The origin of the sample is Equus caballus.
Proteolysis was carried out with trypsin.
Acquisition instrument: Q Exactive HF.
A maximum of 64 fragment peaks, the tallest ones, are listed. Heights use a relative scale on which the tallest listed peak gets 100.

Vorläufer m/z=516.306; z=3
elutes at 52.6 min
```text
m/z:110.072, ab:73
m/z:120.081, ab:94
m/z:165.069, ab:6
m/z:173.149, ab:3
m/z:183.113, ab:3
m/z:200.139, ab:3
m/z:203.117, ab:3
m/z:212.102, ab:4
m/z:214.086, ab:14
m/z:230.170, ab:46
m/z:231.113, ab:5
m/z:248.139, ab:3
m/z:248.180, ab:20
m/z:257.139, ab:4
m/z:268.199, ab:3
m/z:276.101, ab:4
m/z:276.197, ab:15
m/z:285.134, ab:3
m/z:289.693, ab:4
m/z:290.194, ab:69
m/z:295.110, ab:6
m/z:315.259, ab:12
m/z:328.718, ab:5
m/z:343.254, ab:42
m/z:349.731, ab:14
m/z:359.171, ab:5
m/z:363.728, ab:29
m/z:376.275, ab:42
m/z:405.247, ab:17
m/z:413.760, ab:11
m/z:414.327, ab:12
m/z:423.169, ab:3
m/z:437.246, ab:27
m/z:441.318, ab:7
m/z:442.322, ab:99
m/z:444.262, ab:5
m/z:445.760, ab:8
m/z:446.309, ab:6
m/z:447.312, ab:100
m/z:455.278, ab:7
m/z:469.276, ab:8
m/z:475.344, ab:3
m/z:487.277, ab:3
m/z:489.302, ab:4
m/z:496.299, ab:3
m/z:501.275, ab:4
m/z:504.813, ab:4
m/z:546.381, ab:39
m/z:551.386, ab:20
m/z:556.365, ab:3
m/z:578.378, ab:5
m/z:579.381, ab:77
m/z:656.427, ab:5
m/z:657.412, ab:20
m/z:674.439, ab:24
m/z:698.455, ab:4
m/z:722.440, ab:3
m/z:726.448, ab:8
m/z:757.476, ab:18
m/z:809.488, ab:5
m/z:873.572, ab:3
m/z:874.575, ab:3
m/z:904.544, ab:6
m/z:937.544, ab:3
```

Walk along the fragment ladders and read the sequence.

The neutral mass calculated from the precursor m/z 516.306 and charge 3+ is 1545.896 Da.

y ions in order from the C-terminus, measured from water plus a proton (19.018):
y1 376.275: +357.257 = K(+229.16)
y2 447.312: +71.037 = A
y3 546.381: +99.069 = V
y4 674.439: +128.058 = Q
Last y -> MH+ (whole peptide): 872.46 = a gap that this step does not resolve

b fragments, read from the N-terminus, starting with one proton (1.007):
b1 343.254: +342.247 = L/I with the terminal +229.16
b2 442.322: +99.068 = V
b3 579.381: +137.059 = H
b4 726.448: +147.067 = F

Across the two ladders, b 726.448 to the complement of y 674.439: 147.02 = M(+15.99)

The spectrum matches (tmt)-LVHFM(ox)QVAK(tmt), whose calculated mass is 1545.911 Da. These steps cannot tell L from I.

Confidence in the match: 99%
Fragment annotation: 447.31 (y2) | 442.32 (b2) | 120.08 (imm F) | 579.38 (b3) | 110.07 (imm H) | 290.19 (b3++) | 230.17 (intact tag) | 343.25 (b1) | 376.28 (y1) | 546.38 (y3) | 363.73 (b4++) | 437.25 (b5++) | 674.44 (y4) | 657.41 (y4-NH3) | 551.39 (a3) | 757.48 (y5-CH4SO) | 315.26 (a1) | 414.33 (a2) | 726.45 (b4) | 295.11 (int FM(ox)) | 904.54 (y6-CH4SO) | 809.49 (b5-CH4SO) | 656.43 (y4-H2O) | 501.28 (b6++) | 698.46 (a4) | 276.10 (int M(ox)Q) | 257.14 (int HF-CO) | 423.17 (int FM(ox)Q) | 285.13 (int HF) | 937.54 (b6-CH4SO)